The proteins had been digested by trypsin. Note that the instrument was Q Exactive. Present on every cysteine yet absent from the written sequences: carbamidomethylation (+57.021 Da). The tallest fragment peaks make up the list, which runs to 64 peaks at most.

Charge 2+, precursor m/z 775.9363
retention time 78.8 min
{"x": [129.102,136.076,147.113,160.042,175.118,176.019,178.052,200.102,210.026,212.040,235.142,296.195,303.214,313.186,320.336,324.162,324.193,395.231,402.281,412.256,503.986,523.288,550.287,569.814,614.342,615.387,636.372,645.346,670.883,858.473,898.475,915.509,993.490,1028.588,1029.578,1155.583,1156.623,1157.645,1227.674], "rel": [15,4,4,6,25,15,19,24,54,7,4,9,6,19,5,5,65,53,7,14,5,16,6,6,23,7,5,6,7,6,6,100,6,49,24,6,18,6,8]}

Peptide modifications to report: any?
Yes, as follows: cyclisation to pyroglutamate on the N-terminus.

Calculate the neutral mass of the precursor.
1549.858 Da, calculated as (m/z − 1.00728) × 2.

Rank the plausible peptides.
(-17.03)-QVIAQIGNENVVKR
Confidence in the match: high, 99%
Not ruled out: n/a

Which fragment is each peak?
- 175.12: y1
- 303.21: y2
- 402.28: y3
- 615.39: y5
- 858.47: y7
- 915.51: y8
- 1028.59: y9
- 1156.62: y10
- 1227.67: y11
- 614.34: y11++
- 670.88: y12++
- 324.19: b3
- 395.23: b4
- 523.29: b5
- 636.37: b6
- 898.48: y8-NH3
- 569.81: y10-H2O++
- 296.20: a3
- 200.10: int AQ
- 313.19: int IAQ
- 412.26: int VIAQ